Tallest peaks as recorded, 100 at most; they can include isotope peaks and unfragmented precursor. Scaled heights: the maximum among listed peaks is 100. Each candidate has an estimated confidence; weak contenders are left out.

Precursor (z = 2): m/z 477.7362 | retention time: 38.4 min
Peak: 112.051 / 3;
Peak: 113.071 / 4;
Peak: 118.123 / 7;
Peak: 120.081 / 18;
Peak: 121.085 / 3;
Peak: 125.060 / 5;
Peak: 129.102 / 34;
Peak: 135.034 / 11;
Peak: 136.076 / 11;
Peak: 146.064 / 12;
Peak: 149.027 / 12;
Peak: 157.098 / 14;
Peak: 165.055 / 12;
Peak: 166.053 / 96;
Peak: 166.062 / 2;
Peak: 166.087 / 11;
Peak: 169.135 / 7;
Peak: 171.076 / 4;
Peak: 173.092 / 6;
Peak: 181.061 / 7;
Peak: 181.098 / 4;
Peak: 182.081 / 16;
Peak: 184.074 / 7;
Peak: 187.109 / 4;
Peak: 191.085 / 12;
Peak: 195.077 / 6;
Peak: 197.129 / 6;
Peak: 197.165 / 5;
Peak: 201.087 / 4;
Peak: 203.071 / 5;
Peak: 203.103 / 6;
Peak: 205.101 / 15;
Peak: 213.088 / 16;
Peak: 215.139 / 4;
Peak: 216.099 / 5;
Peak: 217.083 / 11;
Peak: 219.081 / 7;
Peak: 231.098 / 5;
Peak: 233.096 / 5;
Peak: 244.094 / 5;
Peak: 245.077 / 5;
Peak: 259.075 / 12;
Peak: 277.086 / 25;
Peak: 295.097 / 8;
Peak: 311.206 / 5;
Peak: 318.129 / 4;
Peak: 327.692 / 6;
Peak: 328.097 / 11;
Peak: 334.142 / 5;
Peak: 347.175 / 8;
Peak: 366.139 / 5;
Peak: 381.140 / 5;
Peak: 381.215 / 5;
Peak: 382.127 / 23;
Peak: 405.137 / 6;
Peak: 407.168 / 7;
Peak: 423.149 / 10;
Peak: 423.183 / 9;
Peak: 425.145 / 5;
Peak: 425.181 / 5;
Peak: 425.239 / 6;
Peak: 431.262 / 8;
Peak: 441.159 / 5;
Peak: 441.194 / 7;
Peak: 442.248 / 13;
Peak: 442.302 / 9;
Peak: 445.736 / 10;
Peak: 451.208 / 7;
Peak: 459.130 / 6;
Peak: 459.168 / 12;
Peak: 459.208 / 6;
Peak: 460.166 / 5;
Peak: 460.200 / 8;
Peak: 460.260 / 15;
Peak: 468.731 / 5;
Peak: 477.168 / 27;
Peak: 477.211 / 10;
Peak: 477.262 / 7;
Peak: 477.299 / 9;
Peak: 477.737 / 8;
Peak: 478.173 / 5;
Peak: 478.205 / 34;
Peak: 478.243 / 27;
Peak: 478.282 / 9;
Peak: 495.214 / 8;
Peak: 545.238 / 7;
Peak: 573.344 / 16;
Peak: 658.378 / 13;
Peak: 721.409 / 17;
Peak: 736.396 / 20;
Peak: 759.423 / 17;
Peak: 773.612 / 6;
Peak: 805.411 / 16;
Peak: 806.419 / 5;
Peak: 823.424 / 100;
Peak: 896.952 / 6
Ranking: {"MSKLISEM(+15.99)": "very strong, 99%"}
Formula: C39H71N9O14S2
Precursor error: +1.7 ppm
Cleavages seen: 7 of 7
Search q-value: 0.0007
Neutral mass: 953.458 Da
Order taken from the database: none
Marked peaks:
mz,ion
166.05,y(1)
295.10,y(2)
382.13,y(3)
495.21,y(4)
736.40,y(6)
823.42,y(7)
219.08,b(2)
347.18,b(3)
460.26,b(4)
573.34,b(5)
231.10,y(2)-64
277.09,y(2)-18
318.13,y(3)-64
759.42,y(7)-64
805.41,y(7)-18
442.25,b(4)-18
191.09,a(2)
445.74,precursor-64^2
468.73,precursor-18^2
477.74,precursor^2
442.30,SKLI internal
806.42,y(7)-18+i

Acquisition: This one is from Homo sapiens. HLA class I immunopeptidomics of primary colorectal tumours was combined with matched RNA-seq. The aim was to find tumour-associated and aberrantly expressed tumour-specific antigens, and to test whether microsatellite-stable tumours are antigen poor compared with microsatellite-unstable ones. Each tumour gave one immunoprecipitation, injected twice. Conditions of this sample: material: primary tumor tissue (large intestine); clinical group: colorectal adenocarcinoma; extract: HLA class I peptides (W6/32 immunoprecipitation). The peptides were measured without protease digestion. The peptides were measured on Orbitrap Ascend.